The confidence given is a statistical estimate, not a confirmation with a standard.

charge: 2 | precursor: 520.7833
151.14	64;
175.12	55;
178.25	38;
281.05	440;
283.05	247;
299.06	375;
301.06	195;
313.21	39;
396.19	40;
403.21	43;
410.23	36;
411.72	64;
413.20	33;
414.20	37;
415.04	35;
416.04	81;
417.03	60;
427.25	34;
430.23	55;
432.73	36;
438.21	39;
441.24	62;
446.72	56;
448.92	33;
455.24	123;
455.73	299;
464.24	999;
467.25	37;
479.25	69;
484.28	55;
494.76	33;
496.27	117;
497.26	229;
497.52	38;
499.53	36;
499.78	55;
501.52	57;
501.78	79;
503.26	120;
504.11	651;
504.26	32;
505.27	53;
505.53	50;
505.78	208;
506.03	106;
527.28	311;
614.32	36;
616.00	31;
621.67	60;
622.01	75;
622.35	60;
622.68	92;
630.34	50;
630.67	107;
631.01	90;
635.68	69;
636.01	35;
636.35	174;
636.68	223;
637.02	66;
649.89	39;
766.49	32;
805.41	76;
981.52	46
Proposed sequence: RRNSPPNSL 0.99
Modifications: none
Mass error: -0.2 ppm
Explained intensity: 17%
Backbone bonds with an ion: 6 of 8
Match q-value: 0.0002
From protein: Inner nuclear membrane protein Man1 (LEMD3, Q9Y2U8)
Location: 774-782
Protein's organism: Homo sapiens
Residues the ladder does not order: P6-N7
Fragment assignments: 430.23 y4, 527.28 y5 +P, 614.32 y6 +S, 313.21 b2 +RR, 427.25 b3 +N, 411.72 b7++, 455.24 b8++ +S, 413.20 y4-NH3, 410.23 b3-NH3, 496.27 b4-H2O, 497.26 b4-NH3, 805.41 b7-NH3, 403.21 b7-NH3++, 446.72 b8-NH3++

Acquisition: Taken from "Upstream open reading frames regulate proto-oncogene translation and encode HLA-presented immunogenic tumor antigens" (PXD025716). Sample organism: Homo sapiens. Immunopeptidome study searching for HLA class I ligands derived from upstream open reading frames (uORFs) in malignant and benign tissues to find tumor-associated antigens. This deposit holds only benign CD34-enriched hematopoietic progenitor cells from five donors, each measured in 3 to 5 technical replicate injections. The sample: material: CD34-enriched hematopoietic progenitor cells from mobilized blood; clinical group: benign (no hematological malignancy); extract: HLA class I peptides (W6/32 immunoaffinity); method: nano-LC-MS/MS, Orbitrap Fusion Lumos, CID, positive. Digestion protocol: none (no protease). Peptide fragmentation: CID.